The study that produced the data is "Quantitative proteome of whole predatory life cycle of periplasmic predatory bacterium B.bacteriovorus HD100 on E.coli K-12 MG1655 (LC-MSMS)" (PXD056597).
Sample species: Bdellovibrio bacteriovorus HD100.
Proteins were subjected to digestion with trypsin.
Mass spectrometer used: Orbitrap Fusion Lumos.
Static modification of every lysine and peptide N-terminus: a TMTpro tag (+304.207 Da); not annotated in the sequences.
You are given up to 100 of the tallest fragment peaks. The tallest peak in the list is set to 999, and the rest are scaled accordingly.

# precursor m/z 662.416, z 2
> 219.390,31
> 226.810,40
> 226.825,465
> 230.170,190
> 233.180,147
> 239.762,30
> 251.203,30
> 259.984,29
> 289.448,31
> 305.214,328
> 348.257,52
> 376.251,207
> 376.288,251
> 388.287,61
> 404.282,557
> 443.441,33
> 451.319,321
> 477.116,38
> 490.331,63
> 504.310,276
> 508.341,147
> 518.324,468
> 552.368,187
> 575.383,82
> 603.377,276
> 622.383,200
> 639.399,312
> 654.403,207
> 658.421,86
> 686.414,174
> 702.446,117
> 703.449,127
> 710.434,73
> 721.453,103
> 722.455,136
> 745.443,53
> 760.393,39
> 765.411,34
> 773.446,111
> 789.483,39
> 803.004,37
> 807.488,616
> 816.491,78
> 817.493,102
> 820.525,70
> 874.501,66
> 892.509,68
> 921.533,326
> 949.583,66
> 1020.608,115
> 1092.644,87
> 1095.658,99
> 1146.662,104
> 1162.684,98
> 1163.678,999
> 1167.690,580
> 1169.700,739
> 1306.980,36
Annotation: y1 = 451.319; y2 = 508.341; y3 = 622.383; y4 = 721.453; y5 = 820.525; b1 = 376.251; b2 = 504.310; b3 = 603.377; b4 = 702.446; b5 = 816.491; y2-H2O = 490.331; a1 = 348.257; a3 = 575.383; intact tag = 305.214
Peptide call: AQVVNGK (secure)
Modified residues: only the fixed ones | Elemental formula: C46[13C]14H104N12[15N]4O16 | Calculated mass: 1322.8167 Da | Cleavages seen: 6 of 6 | Source protein: Hemolysin (yugS, Q6MQ43) | Precursor neutral mass: 1322.817 Da